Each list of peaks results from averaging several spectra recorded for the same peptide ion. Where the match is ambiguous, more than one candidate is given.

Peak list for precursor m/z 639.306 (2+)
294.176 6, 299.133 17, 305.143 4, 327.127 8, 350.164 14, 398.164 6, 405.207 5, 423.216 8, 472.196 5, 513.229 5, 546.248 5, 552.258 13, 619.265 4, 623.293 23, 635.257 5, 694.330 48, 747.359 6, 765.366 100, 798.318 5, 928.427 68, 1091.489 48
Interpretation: SVYYAAAEEFK
ID confidence: 0.99
Also possible: none
Modified residues: none; Calculated mass: 1276.5976 Da; Order taken from the database: S1-V2, F10-K11
Ion assignments: 294.18 -> y2 | 299.13 -> internal YY-28 | 327.13 -> internal YY | 350.16 -> b3 | 398.16 -> internal YYA | 405.21 -> y3-18 | 423.22 -> y3 | 513.23 -> b4 | 546.25 -> y9(2+) | 552.26 -> y4 | 623.29 -> y5 | 694.33 -> y6 | 747.36 -> y7-18 | 765.37 -> y7 | 928.43 -> y8 | 1091.49 -> y9

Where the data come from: The sample analysed here came from Zea mays. Fragmentation type: CID.